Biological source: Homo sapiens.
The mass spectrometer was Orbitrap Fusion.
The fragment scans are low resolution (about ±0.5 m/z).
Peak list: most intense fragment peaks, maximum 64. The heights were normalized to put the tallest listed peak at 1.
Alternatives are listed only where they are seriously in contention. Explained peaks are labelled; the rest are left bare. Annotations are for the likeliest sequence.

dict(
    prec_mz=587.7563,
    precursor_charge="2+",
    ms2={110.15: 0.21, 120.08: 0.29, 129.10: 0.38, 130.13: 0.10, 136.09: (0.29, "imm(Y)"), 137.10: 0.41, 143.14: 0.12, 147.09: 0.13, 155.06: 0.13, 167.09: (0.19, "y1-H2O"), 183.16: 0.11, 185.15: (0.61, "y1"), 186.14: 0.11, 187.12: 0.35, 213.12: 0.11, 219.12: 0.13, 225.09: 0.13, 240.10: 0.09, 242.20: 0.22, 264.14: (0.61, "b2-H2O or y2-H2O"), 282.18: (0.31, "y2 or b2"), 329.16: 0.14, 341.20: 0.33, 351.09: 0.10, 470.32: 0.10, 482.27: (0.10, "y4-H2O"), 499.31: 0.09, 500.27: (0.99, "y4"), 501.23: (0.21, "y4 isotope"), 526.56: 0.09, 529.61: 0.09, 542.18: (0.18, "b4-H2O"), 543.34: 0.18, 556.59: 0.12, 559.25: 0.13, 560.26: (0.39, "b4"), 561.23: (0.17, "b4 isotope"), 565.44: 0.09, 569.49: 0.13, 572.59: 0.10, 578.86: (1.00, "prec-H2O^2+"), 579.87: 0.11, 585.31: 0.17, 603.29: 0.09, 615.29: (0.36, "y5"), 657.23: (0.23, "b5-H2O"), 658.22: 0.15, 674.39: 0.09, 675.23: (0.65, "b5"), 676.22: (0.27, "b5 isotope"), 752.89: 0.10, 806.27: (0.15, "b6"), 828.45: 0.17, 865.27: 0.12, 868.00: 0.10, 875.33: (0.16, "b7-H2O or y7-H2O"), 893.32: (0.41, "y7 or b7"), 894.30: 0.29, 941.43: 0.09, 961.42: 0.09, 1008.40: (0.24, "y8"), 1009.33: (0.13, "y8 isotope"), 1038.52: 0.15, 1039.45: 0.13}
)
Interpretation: R[+10.0083]DYDDMSPR[+10.0083]
Assignment confidence: almost certain
Other contenders: none
Modifications: a heavy SILAC label on R1 and a heavy SILAC label on R9
Elemental formula: C34[13C]12H71N7[15N]8O18S
Calculated mass: 1173.4988 Da
Precursor mass error: -0.6 ppm
Backbone bonds with an ion: 5 of 8
From protein: Heterogeneous nuclear ribonucleoprotein K (HNRNPK, P61978)
Position in protein: 278-286
Organism: Homo sapiens
Order taken from the database: D2-D4, S7-P8